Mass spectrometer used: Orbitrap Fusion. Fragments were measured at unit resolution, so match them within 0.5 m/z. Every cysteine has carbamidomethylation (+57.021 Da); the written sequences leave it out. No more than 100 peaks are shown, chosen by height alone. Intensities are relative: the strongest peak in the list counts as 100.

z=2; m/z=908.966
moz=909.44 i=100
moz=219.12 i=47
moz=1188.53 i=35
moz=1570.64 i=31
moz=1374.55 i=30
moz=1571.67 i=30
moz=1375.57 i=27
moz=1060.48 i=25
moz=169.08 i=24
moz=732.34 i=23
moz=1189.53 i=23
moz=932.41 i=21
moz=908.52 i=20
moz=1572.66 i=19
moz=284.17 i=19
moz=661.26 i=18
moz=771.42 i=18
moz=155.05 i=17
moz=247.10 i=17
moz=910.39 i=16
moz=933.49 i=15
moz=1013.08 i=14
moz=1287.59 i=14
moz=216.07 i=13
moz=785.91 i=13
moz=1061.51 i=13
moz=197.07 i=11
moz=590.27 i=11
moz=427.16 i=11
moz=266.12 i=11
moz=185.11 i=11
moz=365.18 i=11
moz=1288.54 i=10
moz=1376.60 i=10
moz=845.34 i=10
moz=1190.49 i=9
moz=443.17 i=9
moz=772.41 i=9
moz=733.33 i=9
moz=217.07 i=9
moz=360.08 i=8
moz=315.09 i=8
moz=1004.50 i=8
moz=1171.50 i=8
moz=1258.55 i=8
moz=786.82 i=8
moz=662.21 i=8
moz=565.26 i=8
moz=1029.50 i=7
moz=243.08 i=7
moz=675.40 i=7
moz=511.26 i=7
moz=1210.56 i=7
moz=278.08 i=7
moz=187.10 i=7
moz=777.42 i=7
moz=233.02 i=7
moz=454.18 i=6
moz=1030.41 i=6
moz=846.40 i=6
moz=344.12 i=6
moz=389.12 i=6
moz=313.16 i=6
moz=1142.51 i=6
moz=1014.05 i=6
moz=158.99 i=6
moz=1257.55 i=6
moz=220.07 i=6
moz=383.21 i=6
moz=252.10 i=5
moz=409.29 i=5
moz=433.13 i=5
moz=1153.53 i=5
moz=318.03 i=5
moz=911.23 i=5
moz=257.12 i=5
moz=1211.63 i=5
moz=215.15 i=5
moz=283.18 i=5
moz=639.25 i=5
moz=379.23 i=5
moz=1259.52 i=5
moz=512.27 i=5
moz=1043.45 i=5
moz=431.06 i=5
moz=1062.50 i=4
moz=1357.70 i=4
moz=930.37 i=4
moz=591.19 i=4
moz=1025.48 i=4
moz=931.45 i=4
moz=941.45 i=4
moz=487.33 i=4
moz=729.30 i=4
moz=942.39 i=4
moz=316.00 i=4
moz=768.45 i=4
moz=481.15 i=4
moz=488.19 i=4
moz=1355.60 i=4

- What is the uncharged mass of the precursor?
  The value is 1815.917 Da, the product of (m/z − 1.00728) and 2.

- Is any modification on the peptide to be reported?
  Yes, record oxidation on M1 and a heavy SILAC label on R16.

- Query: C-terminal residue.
  It is arginine (R).

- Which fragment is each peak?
  y1+ at 185.11; y2+ at 313.16; y3+ at 427.16; y4+ at 590.27; y5+ at 661.26; y6+ at 732.34; y7+ at 845.34; y8+ at 932.41; y9+ at 1060.48; y10+ at 1188.53; y11+ at 1287.59; y12+ at 1374.55; y14+ at 1570.64; y14++ at 785.91; b2+ at 247.10; b3+ at 344.12; b4+ at 443.17; y9-NH3+ at 1043.45; y10-NH3+ at 1171.50; b12-NH3+ at 1210.56; a2+ at 219.12; a7+ at 729.30; y4+ isotope at 591.19; y5+ isotope at 662.21; y6+ isotope at 733.33; y7+ isotope at 846.40; y8+ isotope at 933.49; y9+ isotope at 1061.51; y10+ isotope at 1189.53; b12-NH3+ isotope at 1211.63; y11+ isotope at 1288.54; y12+ isotope at 1375.57; y14+ isotope at 1571.67

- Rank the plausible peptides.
  M(ox)VPVSVQQSLAAYNQR(+10) (confidence 99%)

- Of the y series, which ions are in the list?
  y1, y2, y3, y4, y5, y6, y7, y8, y9, y10, y11, y12 and y14.